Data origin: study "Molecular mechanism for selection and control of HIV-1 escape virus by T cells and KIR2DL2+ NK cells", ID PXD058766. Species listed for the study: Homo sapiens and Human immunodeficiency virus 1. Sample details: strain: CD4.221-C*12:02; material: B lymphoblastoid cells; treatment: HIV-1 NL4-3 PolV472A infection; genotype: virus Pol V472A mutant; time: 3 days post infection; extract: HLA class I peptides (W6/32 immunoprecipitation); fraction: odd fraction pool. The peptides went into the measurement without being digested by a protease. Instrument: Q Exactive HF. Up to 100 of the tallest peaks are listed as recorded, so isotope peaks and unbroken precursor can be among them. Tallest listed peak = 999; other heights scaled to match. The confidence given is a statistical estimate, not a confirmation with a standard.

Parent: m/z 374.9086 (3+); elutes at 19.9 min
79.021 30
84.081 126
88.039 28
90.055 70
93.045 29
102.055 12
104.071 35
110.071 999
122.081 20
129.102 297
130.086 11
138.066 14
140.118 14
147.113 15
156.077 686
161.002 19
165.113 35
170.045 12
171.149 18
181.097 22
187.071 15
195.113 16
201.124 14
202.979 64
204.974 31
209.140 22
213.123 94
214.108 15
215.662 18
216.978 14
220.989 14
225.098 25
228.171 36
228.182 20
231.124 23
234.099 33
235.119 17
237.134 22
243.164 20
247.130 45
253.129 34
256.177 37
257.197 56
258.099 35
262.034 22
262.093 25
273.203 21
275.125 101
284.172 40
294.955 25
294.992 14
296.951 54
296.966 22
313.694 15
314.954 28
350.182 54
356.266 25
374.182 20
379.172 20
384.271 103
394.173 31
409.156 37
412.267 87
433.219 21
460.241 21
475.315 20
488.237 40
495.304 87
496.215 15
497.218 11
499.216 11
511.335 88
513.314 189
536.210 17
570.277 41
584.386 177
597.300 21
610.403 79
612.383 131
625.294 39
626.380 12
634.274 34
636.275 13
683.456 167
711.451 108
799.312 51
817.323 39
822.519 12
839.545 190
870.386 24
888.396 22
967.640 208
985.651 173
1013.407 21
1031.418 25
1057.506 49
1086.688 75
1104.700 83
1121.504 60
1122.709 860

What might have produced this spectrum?
RVKEVVKKH
Confidence in the match: 0.99

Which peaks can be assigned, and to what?
K-NH3 immonium 84.081 | E immonium 102.055 | H immonium 110.071 | y1-H2O 138.066 | y1 156.077 | int VK 228.171 | a2 228.182 | b2 256.177 | int KK 257.197 | y2 284.172 | int VKK 356.266 | b3 384.271 | y3 412.267 | b8-H2O 2+ 475.315 | b4-H2O 495.304 | y4 511.335 | b4 513.314 | a5 584.386 | y5 610.403 | b5 612.383 | a6 683.456 | b6 711.451 | b7-NH3 822.519 | b7 839.545 | b8 967.640 | p 1122.709

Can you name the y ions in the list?
y1, y2, y3, y4 and y5.